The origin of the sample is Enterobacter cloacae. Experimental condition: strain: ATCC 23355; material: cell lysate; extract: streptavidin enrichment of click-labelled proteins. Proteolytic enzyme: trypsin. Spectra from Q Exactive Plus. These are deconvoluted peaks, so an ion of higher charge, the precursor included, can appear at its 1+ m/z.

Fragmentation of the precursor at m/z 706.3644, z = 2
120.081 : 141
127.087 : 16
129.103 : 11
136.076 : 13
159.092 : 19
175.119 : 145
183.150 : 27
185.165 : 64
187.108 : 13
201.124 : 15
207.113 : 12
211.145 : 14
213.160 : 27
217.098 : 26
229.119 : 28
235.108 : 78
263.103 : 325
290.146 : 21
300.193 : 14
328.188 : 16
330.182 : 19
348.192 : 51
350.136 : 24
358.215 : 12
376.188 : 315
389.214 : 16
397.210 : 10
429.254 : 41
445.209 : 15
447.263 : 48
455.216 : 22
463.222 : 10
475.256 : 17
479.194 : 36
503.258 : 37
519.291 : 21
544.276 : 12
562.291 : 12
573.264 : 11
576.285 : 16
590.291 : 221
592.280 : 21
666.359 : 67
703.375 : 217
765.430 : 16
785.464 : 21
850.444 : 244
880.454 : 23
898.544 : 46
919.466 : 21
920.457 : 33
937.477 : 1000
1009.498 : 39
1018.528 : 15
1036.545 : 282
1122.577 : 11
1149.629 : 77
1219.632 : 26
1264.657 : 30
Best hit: FDLVSFISNVDR
Reliability: near certain
Could also be: none in contention
Elemental formula: C64H98N16O20 | Monoisotopic mass: 1410.7143 Da | Precursor mass error: -0.1 ppm | Explained intensity: 85% | Cleavages seen: 11 of 11 | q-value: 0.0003 | From protein: Glycosyltransferase (HWQ14_12990, A0A7H8UGD7) | Residues: 173-184 | Taxon: Enterobacter cloacae | Observed mass: 1410.714 Da | Stretches of unproven order: none
Peak assignments:
120.081  Imm-F
175.119  y1
185.165  internal LV-28
187.108  internal VS
201.124  internal IS
213.160  internal LV
229.119  internal DL
235.108  a2
263.103  b2
290.146  y2
300.193  internal LVS
328.188  internal DLV
348.192  a3
376.188  b3
389.214  y3
447.263  a4
475.256  b4
503.258  y4
544.276  b5-18
562.291  b5
573.264  y5-17
590.291  y5
703.375  y6
850.444  y7
919.466  y8-18
920.457  y8-17
937.477  y8
1018.528  y9-18
1036.545  y9
1122.577  b10
1149.629  y10
1264.657  y11